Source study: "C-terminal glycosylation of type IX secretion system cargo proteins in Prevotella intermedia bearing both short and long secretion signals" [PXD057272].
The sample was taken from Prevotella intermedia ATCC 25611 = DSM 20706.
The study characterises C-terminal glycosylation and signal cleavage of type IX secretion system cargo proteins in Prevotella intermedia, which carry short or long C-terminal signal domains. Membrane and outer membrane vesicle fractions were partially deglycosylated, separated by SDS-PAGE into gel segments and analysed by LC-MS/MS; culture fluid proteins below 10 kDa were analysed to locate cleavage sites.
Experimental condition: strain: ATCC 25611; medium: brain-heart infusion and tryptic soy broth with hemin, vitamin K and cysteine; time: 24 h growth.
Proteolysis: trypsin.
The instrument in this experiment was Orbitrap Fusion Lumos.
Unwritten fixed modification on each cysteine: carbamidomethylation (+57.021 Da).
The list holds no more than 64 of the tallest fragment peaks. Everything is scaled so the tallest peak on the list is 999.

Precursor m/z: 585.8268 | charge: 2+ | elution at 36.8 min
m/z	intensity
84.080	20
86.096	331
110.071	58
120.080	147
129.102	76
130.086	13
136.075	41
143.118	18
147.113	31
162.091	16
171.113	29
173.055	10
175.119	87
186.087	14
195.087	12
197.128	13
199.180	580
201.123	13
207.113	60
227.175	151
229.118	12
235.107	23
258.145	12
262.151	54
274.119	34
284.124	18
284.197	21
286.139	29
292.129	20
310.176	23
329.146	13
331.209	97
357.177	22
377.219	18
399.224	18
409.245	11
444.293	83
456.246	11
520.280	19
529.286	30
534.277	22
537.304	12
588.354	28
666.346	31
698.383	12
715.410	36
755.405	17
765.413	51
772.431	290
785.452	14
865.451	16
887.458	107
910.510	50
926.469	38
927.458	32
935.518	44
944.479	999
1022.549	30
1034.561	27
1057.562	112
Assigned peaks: [(175.12, "y1"), (331.21, "y3"), (444.29, "y4"), (715.41, "y6"), (772.43, "y7"), (887.46, "y8"), (944.48, "y9"), (1057.56, "y10"), (529.29, "y10++"), (227.18, "b2"), (284.20, "b3"), (399.22, "b4"), (456.25, "b5"), (698.38, "y6-NH3"), (755.41, "y7-NH3"), (926.47, "y9-H2O"), (927.46, "y9-NH3"), (520.28, "y10-H2O++"), (199.18, "a2"), (143.12, "int(LG-CO)"), (171.11, "int(LG)"), (173.06, "int(GD)"), (186.09, "int(GQ)"), (286.14, "int(LGD)"), (329.15, "int(GQE[+14.0157])"), (86.10, "imm. L/I")]
Best candidate: LLGDGQE[+14.0157]LGVR (90%)
PTMs: methylation on E7
Formula: C50H87N15O17
Calculated mass: 1169.6404 Da
Precursor error: -1.2 ppm
Backbone bonds with an ion: 8 of 10
Observed mass: 1169.639 Da
Order not fixed by the main ion series: Q6-E7, G9-V10